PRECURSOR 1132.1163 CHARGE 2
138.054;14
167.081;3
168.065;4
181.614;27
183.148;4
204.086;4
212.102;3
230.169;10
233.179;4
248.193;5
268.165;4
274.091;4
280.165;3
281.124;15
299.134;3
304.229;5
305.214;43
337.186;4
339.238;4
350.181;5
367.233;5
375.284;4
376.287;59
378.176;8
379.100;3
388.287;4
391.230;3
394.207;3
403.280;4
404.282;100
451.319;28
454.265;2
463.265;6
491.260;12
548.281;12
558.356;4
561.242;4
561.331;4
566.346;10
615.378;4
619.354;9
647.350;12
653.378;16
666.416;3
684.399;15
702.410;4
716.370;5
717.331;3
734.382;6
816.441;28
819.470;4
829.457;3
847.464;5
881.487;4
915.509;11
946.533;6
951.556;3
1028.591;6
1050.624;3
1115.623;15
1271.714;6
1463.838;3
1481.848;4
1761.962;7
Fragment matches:
| m/z | ion |
|---|---|
| 451.319 | y1 |
| 566.346 | y2 |
| 653.378 | y3 |
| 816.441 | y4 |
| 915.509 | y5 |
| 1028.591 | y6 |
| 1115.623 | y7 |
| 1271.714 | y9 |
| 1481.848 | y11 |
| 404.282 | b1 |
| 558.356 | b3 |
| 615.378 | b4 |
| 1463.838 | y11-H2O |
| 1761.962 | y15-H3PO4 |
| 881.487 | y15-H3PO4(2+) |
| 684.399 | b5-H3PO4 |
| 951.556 | b8-H3PO4 |
| 1050.624 | b9-H3PO4 |
| 376.287 | a1 |
| 212.102 | PGG internal |
| 268.165 | PLG internal |
| 367.233 | PLGV internal |
| 379.100 | PGGS(ph) internal |
| 454.265 | PLGVS internal |
| 305.214 | cleaved tag |
Top hit: (tmtpro)-VPGGS(ph)PLGVSLVYSDK(tmtpro)
Certainty: 99%
Modified residues: a TMTpro tag on the N-terminus, phosphorylation on S5 and a TMTpro tag on K16
Molecular formula: C87[13C]14H166N19[15N]4O32P
Theoretical neutral mass: 2262.2158 Da
Matched intensity: 62%
Bonds covered: 12 of 15
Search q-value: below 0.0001
Source protein: Protein capicua homolog (CIC, Q96RK0)
Organism: Homo sapiens
Order not fixed by the main ion series: P2-G3, P6-L7, G8-V9

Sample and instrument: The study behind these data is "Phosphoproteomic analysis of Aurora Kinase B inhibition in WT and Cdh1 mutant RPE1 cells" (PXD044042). The sample originates from Homo sapiens. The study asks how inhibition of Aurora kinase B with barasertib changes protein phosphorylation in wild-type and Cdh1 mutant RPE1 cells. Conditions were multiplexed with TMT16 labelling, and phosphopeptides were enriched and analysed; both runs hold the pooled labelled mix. The proteins were cleaved with trypsin. Fragment spectra were generated by HCD and measured on Orbitrap Eclipse.